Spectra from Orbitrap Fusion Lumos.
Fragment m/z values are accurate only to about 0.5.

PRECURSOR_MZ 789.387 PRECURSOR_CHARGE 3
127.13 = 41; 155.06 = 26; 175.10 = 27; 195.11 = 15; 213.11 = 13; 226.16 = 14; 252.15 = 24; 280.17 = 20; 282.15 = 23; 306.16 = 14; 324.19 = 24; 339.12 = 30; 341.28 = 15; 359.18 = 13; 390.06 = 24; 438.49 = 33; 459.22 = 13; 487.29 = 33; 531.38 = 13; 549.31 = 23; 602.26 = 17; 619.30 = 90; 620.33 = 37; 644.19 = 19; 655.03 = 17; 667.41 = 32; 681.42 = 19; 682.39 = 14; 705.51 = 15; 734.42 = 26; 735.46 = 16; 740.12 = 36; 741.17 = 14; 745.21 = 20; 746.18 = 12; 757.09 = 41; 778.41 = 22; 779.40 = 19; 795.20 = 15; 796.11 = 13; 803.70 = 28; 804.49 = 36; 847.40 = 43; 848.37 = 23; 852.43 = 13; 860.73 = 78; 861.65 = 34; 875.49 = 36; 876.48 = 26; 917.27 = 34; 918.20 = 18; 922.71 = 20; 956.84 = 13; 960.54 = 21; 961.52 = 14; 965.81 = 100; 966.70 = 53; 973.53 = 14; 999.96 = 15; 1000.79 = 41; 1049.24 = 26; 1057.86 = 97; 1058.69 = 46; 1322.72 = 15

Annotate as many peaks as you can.
175.10 -> y1, 306.16 -> y2, 619.30 -> y5, 734.42 -> y6, 847.40 -> y7, 960.54 -> y8, 1322.72 -> y11, 740.12 -> y12^2, 860.73 -> y14^2, 917.27 -> y15^2, 965.81 -> y16^2, 644.19 -> y16^3, 1049.24 -> y17^2, 155.06 -> b2, 602.26 -> y5-NH3, 252.15 -> b3-H2O, 339.12 -> b4-H3PO4, 655.03 -> b12-H3PO4^2, 127.13 -> a2, 549.31 -> b6-H3PO4 or y9^2, 757.09 -> precursor-H3PO4^3, 620.33 -> y5 iso1, 848.37 -> y7 iso1, 961.52 -> y8 iso1

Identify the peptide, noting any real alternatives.
GPDS[Phospho]PLLQRPQHLIDQGQMR
How sure: near certain, 99%